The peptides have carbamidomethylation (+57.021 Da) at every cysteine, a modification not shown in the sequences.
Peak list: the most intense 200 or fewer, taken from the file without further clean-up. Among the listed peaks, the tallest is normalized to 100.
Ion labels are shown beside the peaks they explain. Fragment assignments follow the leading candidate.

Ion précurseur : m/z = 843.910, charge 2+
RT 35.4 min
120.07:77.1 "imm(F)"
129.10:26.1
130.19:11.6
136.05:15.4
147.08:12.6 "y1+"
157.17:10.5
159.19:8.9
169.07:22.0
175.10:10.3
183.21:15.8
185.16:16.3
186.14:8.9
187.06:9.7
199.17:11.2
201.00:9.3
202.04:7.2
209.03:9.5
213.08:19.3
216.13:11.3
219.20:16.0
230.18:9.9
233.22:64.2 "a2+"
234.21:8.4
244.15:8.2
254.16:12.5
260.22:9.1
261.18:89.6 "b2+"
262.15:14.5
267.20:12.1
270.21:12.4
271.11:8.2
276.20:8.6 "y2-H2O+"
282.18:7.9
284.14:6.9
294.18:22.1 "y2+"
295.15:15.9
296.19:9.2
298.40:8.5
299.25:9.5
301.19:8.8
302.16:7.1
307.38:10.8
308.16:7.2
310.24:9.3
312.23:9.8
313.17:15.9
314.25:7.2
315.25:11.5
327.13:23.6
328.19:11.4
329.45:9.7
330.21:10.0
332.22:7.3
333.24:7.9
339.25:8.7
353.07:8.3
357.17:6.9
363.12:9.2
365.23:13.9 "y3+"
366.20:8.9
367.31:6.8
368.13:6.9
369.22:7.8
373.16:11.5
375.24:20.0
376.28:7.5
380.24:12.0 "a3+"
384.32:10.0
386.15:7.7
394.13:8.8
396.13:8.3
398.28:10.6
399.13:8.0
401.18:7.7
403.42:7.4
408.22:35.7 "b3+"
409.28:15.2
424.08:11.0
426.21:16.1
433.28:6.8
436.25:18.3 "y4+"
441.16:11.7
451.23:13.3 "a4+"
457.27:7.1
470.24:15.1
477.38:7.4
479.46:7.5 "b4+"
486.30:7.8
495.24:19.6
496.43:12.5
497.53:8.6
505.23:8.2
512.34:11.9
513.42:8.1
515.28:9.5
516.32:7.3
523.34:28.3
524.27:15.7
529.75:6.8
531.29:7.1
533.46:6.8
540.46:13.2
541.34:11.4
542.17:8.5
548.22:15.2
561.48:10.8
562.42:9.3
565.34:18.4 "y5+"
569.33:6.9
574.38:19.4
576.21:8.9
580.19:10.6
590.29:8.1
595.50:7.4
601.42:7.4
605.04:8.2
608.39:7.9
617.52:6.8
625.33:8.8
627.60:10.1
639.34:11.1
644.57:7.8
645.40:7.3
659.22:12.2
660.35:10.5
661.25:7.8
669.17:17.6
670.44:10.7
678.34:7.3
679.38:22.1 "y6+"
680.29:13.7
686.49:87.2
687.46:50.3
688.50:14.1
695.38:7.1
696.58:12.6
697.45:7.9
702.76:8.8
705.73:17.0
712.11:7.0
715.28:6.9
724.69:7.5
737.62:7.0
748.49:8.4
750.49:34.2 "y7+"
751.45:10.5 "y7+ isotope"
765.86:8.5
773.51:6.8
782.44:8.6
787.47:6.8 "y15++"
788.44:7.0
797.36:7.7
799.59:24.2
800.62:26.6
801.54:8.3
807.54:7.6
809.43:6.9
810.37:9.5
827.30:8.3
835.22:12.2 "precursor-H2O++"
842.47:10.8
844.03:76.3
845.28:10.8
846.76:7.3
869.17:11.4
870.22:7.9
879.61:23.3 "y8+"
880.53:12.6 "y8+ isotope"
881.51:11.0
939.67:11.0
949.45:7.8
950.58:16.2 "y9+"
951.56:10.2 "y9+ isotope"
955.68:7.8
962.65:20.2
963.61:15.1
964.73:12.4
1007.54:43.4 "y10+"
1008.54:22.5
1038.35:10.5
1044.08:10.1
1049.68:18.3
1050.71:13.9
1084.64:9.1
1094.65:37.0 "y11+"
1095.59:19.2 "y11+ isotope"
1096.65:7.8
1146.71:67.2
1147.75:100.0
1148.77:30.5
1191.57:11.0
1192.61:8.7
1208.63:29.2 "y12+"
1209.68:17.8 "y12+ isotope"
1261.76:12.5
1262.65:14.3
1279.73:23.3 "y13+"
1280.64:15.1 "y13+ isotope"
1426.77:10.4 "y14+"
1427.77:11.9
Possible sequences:
1. IFFANSGAEANEAAFK (prob. 99%)
Modifications: none
Intensity explained: 25%
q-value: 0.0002
Precursor neutral mass: 1685.805 Da
Stretches of unproven order: none

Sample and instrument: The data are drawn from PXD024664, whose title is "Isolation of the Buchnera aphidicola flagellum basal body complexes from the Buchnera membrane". The origin of the sample is Buchnera aphidicola str. APS (Acyrthosiphon pisum). Experimental condition: strain: APS (symbiont of Acyrthosiphon pisum); material: Buchnera cells isolated from pea aphids; host: Acyrthosiphon pisum line LSR1, 4th instar. Enzyme used for proteolysis: trypsin. The mass spectrometer was Orbitrap Fusion. MS2 resolution: low (0.5 m/z tolerance).